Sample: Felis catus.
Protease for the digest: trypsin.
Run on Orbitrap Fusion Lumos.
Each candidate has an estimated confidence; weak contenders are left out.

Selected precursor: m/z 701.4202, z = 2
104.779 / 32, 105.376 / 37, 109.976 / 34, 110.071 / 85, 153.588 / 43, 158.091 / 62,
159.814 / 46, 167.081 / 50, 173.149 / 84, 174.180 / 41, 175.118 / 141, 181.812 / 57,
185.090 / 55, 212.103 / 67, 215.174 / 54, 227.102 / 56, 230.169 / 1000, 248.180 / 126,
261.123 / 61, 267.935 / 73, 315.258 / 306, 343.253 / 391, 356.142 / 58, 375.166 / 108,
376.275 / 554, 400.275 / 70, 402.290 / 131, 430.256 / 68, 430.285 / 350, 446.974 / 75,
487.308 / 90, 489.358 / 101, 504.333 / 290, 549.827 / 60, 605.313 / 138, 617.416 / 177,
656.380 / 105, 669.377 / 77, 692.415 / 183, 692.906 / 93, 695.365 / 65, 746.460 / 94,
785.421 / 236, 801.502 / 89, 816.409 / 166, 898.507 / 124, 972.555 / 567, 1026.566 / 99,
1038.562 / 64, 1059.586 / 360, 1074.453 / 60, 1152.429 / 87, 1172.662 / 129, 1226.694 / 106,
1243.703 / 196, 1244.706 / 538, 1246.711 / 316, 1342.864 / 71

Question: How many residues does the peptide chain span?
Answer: Length: 8 residues.

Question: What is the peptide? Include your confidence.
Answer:
* [TMT6plex]-LSPEEIQK[TMT6plex]	99%

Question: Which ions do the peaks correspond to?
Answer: {"376.275": "y1", "504.333": "y2", "617.416": "y3", "746.460": "y4", "972.555": "y6", "1059.586": "y7", "343.253": "b1", "430.285": "b2", "656.380": "b4", "785.421": "b5", "898.507": "b6", "1026.566": "b7", "487.308": "y2-NH3", "315.258": "a1", "402.290": "a2", "692.415": "p-H2O 2+", "692.906": "p-NH3 2+", "167.081": "internal-SP-H2O", "185.090": "internal-SP", "227.102": "internal-PE", "356.142": "internal-PEE", "230.169": "intact tag"}